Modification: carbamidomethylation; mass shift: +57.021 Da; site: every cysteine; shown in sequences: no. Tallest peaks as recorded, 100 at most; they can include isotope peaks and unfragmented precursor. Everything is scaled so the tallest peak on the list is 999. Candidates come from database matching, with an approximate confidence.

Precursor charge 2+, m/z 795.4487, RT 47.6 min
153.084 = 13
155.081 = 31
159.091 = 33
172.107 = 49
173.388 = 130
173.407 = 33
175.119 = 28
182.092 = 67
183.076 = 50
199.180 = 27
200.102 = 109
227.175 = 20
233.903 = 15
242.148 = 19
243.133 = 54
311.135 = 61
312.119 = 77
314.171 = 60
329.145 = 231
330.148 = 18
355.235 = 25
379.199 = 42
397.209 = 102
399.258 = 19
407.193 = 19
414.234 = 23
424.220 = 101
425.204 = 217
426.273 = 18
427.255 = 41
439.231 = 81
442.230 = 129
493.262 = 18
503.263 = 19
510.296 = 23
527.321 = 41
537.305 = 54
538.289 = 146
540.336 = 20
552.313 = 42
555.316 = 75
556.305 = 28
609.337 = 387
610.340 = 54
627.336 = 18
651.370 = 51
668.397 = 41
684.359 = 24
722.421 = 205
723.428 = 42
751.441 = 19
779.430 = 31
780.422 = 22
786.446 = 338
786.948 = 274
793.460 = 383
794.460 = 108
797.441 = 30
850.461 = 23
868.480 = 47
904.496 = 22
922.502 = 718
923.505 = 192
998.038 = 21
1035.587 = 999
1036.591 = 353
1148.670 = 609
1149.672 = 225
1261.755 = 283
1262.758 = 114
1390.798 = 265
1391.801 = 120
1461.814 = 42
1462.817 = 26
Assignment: QAELLLQ[Deamidated]ALGLTYR (confident)
Mods: deamidation on Q7
Elemental formula: C72H120N18O22
Calculated monoisotopic mass: 1588.8825 Da
Intensity explained: 92%
Bonds covered: 11 of 13
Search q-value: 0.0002
From protein: Serine--tRNA ligase (serS, A0A0D8FR43)
Location: 317-330
Measured neutral mass: 1588.883 Da
Peaks accounted for:
a2: 172.107
y1: 175.119
b2-H2O: 182.092
b2-NH3: 183.076
int. LL-CO: 199.180
b2: 200.102
int. LL: 227.175
int. ALG: 242.148
int. EL: 243.133
b3-H2O: 311.135
b3-NH3: 312.119
int. AEL: 314.171
b3: 329.145
b3 iso1: 330.148
int. ALGL: 355.235
a4: 414.234
b4-H2O: 424.220
b4-NH3: 425.204
int. AELL: 427.255
y3: 439.231
b4: 442.230
a5: 527.321
b5-H2O: 537.305
b5-NH3: 538.289
y4: 552.313
b5: 555.316
y5: 609.337
y5 iso1: 610.340
b6-NH3: 651.370
b6: 668.397
y6: 722.421
y6 iso1: 723.428
b7-H2O: 779.430
b7-NH3: 780.422
parent-H2O++: 786.446
parent-H2O++ iso1: 786.948
y7: 793.460
y7 iso1: 794.460
b7: 797.441
b8-H2O: 850.461
b8: 868.480
y8-H2O: 904.496
y8: 922.502
y8 iso1: 923.505
y9: 1035.587
y9 iso1: 1036.591
y10: 1148.670
y10 iso1: 1149.672
y11: 1261.755
y11 iso1: 1262.758
y12: 1390.798
y12 iso1: 1391.801

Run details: Sample organism: Ferrimicrobium acidiphilum DSM 19497. The sample: run type: fraction series; strain: DSM 19497; material: cells; fraction: basic reverse phase fraction 05. The digesting enzyme was trypsin. Instrument: Orbitrap Fusion; fragmentation: HCD.